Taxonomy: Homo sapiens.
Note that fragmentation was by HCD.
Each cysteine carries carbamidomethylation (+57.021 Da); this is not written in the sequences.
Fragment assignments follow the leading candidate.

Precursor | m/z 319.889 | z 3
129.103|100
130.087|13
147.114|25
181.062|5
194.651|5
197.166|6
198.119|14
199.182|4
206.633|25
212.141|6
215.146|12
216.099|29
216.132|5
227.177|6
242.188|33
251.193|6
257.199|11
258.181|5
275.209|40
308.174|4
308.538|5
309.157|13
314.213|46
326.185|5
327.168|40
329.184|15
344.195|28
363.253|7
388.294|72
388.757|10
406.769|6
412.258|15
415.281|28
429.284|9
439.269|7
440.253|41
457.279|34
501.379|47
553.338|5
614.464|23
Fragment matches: {"y1-H2O": 129.103, "y1-NH3": 130.087, "y1": 147.114, "y3++": 194.651, "int IL-CO": 199.182, "int SQ": 216.099, "b2": 216.132, "int IL": 227.177, "int LK": 242.188, "y4++": 251.193, "y2-H2O": 257.199, "y2-NH3": 258.181, "y2": 275.209, "parent-NH3+++": 314.213, "b3-H2O": 326.185, "b3-NH3": 327.168, "int SQI": 329.184, "b3": 344.195, "y6-NH3++": 363.253, "y3": 388.294, "y7-NH3++": 406.769, "y7++": 415.281, "a4": 429.284, "b4-H2O": 439.269, "b4-NH3": 440.253, "b4": 457.279, "y4": 501.379, "b5-NH3": 553.338, "y5": 614.464}
Candidate: KSQILLKK
Match probability: 0.99
Modifications: none | Chemical formula: C44H84N12O11 | Calculated monoisotopic mass: 956.6383 Da | Backbone bonds with an ion: 7 of 7 | Organism: Homo sapiens | Precursor neutral mass: 956.645 Da | Order not fixed by the main ion series: none